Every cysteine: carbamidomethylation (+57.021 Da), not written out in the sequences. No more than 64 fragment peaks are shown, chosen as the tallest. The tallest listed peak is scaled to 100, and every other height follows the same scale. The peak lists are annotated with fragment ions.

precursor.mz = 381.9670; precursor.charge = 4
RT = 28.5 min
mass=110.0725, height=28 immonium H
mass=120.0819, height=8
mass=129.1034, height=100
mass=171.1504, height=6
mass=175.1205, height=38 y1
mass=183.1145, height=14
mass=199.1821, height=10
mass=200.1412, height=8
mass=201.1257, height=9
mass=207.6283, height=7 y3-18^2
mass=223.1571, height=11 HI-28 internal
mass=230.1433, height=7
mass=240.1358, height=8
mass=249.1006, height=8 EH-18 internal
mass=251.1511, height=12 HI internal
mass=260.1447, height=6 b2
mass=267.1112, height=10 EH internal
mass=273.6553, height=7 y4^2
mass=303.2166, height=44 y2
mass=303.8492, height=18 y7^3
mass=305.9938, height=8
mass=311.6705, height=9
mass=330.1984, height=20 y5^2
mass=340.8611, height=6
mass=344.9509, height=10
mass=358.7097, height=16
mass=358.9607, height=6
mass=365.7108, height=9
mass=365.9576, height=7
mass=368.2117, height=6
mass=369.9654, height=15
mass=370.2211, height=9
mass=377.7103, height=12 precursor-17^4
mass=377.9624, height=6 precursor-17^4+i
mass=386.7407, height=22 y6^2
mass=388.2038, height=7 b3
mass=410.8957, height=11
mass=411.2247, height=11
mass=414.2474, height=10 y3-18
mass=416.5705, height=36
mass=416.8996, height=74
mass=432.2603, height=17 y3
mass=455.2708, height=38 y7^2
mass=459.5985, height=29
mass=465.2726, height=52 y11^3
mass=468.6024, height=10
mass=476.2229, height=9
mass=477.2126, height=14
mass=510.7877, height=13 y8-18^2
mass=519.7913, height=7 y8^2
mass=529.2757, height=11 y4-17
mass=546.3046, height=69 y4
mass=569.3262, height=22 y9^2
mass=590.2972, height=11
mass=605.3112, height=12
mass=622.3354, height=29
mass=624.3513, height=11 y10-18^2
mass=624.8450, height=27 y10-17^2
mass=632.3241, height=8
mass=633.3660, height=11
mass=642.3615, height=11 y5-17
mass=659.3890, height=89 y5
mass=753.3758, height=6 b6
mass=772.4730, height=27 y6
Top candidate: MKQVEHILNEKR (confidence 99%)
Modifications: none | Calculated mass: 1523.8242 Da | Share of listed intensity explained: 55% | Cleavages seen: 11 of 11

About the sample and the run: The biological source of the sample is Homo sapiens. Digestion protease: trypsin. Fragmentation used: HCD.